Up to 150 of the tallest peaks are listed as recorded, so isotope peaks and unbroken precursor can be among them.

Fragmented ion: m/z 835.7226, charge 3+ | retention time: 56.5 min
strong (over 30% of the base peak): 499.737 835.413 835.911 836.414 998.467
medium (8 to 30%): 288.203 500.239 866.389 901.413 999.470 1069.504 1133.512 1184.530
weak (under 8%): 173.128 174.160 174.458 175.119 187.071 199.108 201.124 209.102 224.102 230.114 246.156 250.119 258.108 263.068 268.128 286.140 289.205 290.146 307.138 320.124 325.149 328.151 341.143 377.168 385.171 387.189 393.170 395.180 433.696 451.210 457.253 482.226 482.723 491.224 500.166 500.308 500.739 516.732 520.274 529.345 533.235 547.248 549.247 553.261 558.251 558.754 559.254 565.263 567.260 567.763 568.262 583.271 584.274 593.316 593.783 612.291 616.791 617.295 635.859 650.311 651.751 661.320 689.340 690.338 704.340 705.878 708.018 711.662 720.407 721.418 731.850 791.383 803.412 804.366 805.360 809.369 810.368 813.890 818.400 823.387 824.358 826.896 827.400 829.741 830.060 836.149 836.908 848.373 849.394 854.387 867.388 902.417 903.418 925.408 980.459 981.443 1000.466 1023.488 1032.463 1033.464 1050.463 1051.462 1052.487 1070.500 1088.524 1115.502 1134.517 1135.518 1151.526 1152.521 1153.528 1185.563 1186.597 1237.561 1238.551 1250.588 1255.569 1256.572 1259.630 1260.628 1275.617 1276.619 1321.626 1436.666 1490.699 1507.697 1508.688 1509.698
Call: TPEGPTPEGPSTVADAPPDNWVDR, high, 90%; or PTEGPTPEGPSTVADAPPDNWVDR, very low, 5%
Modified residues: none; Formula: C108H161N29O40; Calculated mass: 2504.1456 Da; Precursor error: +0.2 ppm; Explained intensity: 45%; Bonds covered: 18 of 23; Taxon: Paracoccus denitrificans; Precursor neutral mass: 2504.146 Da; Order taken from the database: T1-P2, P7-E8, P10-S11, N20-V22
What each peak is for the leading candidate: 173.13 is internal TV-CO, 175.12 is y1, 187.07 is internal EG, 199.11 is b2, 201.12 is internal TV, 258.11 is internal ADA, 268.13 is internal PST-H2O, 286.14 is internal PST, 290.15 is y2, 328.15 is b3, 385.17 is b4, 387.19 is internal TVAD, 451.21 is y7^2, 482.23 is b5, 491.22 is y8-NH3^2, 499.74 is y8^2, 500.24 is y8^2 13C, 500.74 is y8^2 13C2, 565.26 is b6-H2O, 583.27 is b6, 584.27 is b6 13C, 689.34 is y5, 690.34 is y5 13C, 804.37 is y6, 809.37 is b8, 810.37 is b8 13C, 848.37 is b9-H2O, 866.39 is b9, 867.39 is b9 13C, 901.41 is y7, 902.42 is y7 13C, 903.42 is y7 13C2, 980.46 is y8-H2O, 981.44 is y8-NH3, 998.47 is y8, 999.47 is y8 13C, 1000.47 is y8 13C2, 1032.46 is b11-H2O, 1033.46 is b11-H2O 13C, 1050.46 is b11, 1051.46 is b11 13C, 1052.49 is y9-NH3, 1069.50 is y9, 1070.50 is y9 13C, 1133.51 is b12-H2O, 1134.52 is b12-H2O 13C, 1135.52 is b12-H2O 13C2, 1151.53 is b12, 1152.52 is b12 13C, 1153.53 is b12 13C2, 1184.53 is y10, 1237.56 is y11-H2O, 1238.55 is y11-NH3, 1250.59 is b13, 1255.57 is y11, 1256.57 is y11 13C, 1321.63 is b14, 1436.67 is b15, 1507.70 is b16, 1508.69 is b16 13C, 1509.70 is b16 13C2

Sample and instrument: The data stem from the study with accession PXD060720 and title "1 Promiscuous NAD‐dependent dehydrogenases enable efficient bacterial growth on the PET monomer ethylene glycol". The sample originates from Paracoccus denitrificans SD1. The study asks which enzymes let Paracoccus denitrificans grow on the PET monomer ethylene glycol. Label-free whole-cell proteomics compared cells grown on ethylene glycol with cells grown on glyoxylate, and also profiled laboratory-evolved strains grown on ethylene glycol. Conditions of this sample: material: cells. Protease: trypsin. The instrument in this experiment was Orbitrap Exploris 480; ions were fragmented by HCD.